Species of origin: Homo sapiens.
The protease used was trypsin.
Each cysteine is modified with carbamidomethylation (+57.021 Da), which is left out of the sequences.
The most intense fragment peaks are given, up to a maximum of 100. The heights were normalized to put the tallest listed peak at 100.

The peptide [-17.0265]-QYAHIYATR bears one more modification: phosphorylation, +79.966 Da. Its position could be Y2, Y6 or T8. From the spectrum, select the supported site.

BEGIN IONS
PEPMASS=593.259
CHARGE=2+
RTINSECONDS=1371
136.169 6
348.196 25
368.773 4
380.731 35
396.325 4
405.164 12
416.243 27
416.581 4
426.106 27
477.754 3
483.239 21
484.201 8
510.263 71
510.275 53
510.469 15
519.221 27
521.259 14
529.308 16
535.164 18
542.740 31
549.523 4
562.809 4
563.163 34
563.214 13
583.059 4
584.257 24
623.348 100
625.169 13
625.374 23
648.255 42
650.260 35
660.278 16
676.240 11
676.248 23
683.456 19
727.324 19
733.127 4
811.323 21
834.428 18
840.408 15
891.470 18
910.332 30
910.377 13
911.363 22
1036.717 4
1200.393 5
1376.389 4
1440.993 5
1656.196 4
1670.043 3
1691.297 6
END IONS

Y2 is the site: [-17.0265]-QY[+79.9663]AHIYATR. The assignment to Y2 agrees with y4 at 510.263, b4 at 563.163 and y5 at 623.348, while the assignment to Y6 does not. Supporting ion data: y4 at 510.263, b4 at 563.163 and y5 at 623.348. Fit: Y2, not T8.

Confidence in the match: 99%
Annotated peaks: 623.348 y5; 510.263 y4; 648.255 a5; 563.163 b4; 910.332 b7; 426.106 b3; 584.257 precursor-H2O^2; 676.248 b5; 535.164 a4